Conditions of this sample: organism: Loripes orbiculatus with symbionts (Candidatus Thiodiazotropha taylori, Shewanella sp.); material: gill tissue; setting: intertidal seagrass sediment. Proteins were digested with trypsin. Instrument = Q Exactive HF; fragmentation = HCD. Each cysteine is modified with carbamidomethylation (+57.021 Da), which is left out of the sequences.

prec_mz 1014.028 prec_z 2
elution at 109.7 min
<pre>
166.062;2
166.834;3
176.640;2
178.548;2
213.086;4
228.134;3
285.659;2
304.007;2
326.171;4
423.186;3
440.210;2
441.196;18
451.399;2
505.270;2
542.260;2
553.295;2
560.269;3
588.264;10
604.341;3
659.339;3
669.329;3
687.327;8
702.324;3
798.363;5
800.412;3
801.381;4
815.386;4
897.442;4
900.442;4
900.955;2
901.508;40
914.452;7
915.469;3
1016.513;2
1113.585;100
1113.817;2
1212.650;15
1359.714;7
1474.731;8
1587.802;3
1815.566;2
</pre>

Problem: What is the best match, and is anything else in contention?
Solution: LNPDLDFVPDPTVVVSGSR [99%]

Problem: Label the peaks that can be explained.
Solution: int(PD) at 213.09; b2 at 228.13; int(PDL) at 326.17; b4-NH3 at 423.19; b4 at 440.21; int(PDLD) at 441.20; y5 at 505.27; b5 at 553.30; int(PDLDF) at 588.26; y6 at 604.34; int(PDLDFV) at 687.33; b7-NH3 at 798.36; b7 at 815.39; b8-NH3 at 897.44; y17++ at 900.44; y9 at 901.51; b8 at 914.45; y10 at 1016.51; y11 at 1113.59; y12 at 1212.65; y13 at 1359.71; y14 at 1474.73; y15 at 1587.80

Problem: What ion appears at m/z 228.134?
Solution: mz=228.134; ion=b2; description=the first 2 residues (LN), charge 1+